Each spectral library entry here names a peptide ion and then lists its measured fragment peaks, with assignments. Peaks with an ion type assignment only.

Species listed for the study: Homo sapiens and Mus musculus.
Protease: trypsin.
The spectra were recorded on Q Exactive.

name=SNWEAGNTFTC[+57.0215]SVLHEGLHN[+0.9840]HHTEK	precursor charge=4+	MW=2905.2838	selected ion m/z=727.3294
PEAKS
202.0815 ... 76 b2, 243.1091 ... 10 int. AGN, 249.1224 ... 7 y4-NH3++,
255.1075 ... 8 int. GNT-H2O, 273.1189 ... 10 int. GNT, 275.1236 ... 7 int. HH,
288.1333 ... 21 int. WE-CO, 316.1276 ... 42 int. WE, 344.1562 ... 11 int. AGNT,
371.1336 ... 34 b3-NH3, 377.2021 ... 19 y3, 387.1647 ... 10 int. WEA,
388.1606 ... 36 b3, 430.1714 ... 8 int. NWE, 500.1767 ... 21 b4-NH3,
514.2618 ... 25 y4, 517.2025 ... 15 b4, 571.2132 ... 9 b5-NH3,
633.3090 ... 12 y5-H2O, 633.9595 ... 7 y16+++, 634.2999 ... 11 y16+++ isotope,
651.3193 ... 81 y5, 661.3027 ... 7 y11-H2O++, 670.3090 ... 20 y11++,
717.8447 ... 9 y12-H2O++, 748.3328 ... 10 y6-H2O, 766.3458 ... 33 y6,
773.6882 ... 9 y20+++, 774.0217 ... 15 y20+++ isotope, 776.3870 ... 11 y13++,
797.3694 ... 14 y21+++, 810.8959 ... 8 y14-H2O++, 811.3972 ... 10 y14-H2O++ isotope,
819.9008 ... 28 y14++, 843.3251 ... 7 b8-NH3, 885.3917 ... 7 y7-H2O,
890.9124 ... 17 y15-H2O++, 891.4052 ... 24 y15-NH3++, 899.9167 ... 47 y15++,
903.4041 ... 16 y7, 941.4333 ... 34 y16-H2O++, 950.4394 ... 100 y16++,
1014.9678 ... 27 y17-H2O++, 1023.9749 ... 57 y17++, 1065.4885 ... 12 y18-H2O++,
1073.5088 ... 19 y9, 1074.4995 ... 34 y18++, 1123.0065 ... 7 y19-NH3++,
1131.5146 ... 7 y19++, 1151.5210 ... 10 y20-NH3++, 1160.0309 ... 16 y20++,
1186.5461 ... 10 y21-H2O++, 1195.5519 ... 19 y21++, 1202.5537 ... 10 y10,
1251.5659 ... 8 y22-NH3++, 1339.6093 ... 12 y11
//
Estimated confidence: 0.99

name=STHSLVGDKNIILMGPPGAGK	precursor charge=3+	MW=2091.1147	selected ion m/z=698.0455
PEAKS
147.1124 ... 9 y1, 173.1285 ... 10 int. SL-CO, 186.0885 ... 7 int. GAG,
186.1234 ... 13 y2-H2O, 201.1225 ... 12 int. SL, 204.1338 ... 9 y2,
225.0972 ... 8 int. HS, 226.1176 ... 13 int. PGA, 244.1278 ... 7 int. DK,
275.1716 ... 8 y3, 326.1449 ... 14 b3, 341.2162 ... 9 int. NII,
395.1692 ... 9 b4-H2O, 413.1762 ... 17 b4, 429.2466 ... 8 y5,
508.2449 ... 14 b5-H2O, 520.2622 ... 30 b10++, 526.3021 ... 63 y6,
568.2866 ... 9 b11-NH3++, 576.8029 ... 33 b11++, 583.3192 ... 100 y7,
607.3192 ... 12 b6-H2O, 625.3303 ... 30 b6, 633.3423 ... 18 b12++,
689.8872 ... 8 b13++, 692.3751 ... 23 precursor-NH3+++, 714.3639 ... 57 y8,
797.3828 ... 21 b8, 827.4410 ... 99 y9, 883.9919 ... 10 y18++,
925.4673 ... 14 b9, 940.5253 ... 44 y10, 1152.5961 ... 16 b11,
1167.6450 ... 9 y12
//
Estimated confidence: 0.99

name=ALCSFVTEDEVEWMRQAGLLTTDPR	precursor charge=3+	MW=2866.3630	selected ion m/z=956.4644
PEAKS
207.1116 ... 2 int. SF-CO, 217.1006 ... 1 int. LC, 235.1081 ... 2 int. SF,
255.1442 ... 2 y2-NH3, 272.1714 ... 100 y2, 288.1367 ... 8 b3,
320.1065 ... 4 int. CSF-H2O, 334.1760 ... 1 int. SFV, 338.1161 ... 3 int. CSF,
357.1589 ... 2 b4-H2O, 375.1682 ... 3 b4, 387.2038 ... 2 y3,
437.1834 ... 2 int. CSFV, 494.2441 ... 3 a5, 504.2308 ... 4 b5-H2O,
522.2365 ... 4 b5, 589.2941 ... 1 y5, 603.2952 ... 1 b6-H2O,
621.3066 ... 2 b6, 702.3892 ... 1 y6, 772.9038 ... 3 y13++,
837.4278 ... 2 y14++, 872.4881 ... 1 y8, 878.4492 ... 1 y15-NH3++,
886.9648 ... 2 y15++, 943.5252 ... 1 y9, 951.4817 ... 5 y16++,
1009.0063 ... 5 y17++, 1064.5118 ... 1 y18-H2O++, 1073.5190 ... 7 y18++,
1115.0291 ... 1 y19-H2O++, 1124.0391 ... 28 y19++, 1164.5573 ... 2 y20-H2O++,
1165.0795 ... 1 y20-NH3++, 1173.5745 ... 18 y20++, 1247.1139 ... 6 y21++,
1290.6337 ... 6 y22++, 1342.1317 ... 9 y23++, 1995.9025 ... 1 b17
//
Estimated confidence: 0.99